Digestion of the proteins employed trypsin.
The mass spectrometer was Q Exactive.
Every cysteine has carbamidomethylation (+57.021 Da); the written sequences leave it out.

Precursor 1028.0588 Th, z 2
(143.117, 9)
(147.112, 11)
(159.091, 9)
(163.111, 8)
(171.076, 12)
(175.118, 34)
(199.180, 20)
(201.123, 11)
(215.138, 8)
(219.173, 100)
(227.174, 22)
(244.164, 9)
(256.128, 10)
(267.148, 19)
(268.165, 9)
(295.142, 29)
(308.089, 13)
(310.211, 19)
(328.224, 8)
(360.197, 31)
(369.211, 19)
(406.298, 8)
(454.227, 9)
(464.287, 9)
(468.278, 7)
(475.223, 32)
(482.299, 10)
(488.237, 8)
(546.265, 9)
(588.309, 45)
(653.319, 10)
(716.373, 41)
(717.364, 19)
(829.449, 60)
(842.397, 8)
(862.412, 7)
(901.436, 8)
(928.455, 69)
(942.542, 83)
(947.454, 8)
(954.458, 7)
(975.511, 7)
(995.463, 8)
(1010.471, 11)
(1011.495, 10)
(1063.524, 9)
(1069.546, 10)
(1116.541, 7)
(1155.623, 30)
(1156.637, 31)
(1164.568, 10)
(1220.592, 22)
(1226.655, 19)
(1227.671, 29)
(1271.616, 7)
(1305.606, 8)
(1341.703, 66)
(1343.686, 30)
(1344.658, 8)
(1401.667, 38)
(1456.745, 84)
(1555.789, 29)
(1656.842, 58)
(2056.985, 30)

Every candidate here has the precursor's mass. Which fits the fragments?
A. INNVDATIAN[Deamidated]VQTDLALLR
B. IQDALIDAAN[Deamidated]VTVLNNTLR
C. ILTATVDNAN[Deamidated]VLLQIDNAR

C
Matching b and y ions: 1 for A, 1 for B and 16 for C.

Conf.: 95%
Peak labels:
- 175.118: y1
- 199.180: a2
- 201.123: int. TV
- 215.138: int. LT
- 227.174: b2
- 310.211: b3-H2O
- 328.224: b3
- 360.197: y3
- 475.223: y4
- 482.299: b5-H2O
- 588.309: y5
- 716.373: y6
- 829.449: y7
- 942.542: y8
- 1156.637: y10
- 1226.655: b12
- 1227.671: y11
- 1341.703: y12
- 1456.745: y13
- 1555.789: y14
- 1656.842: y15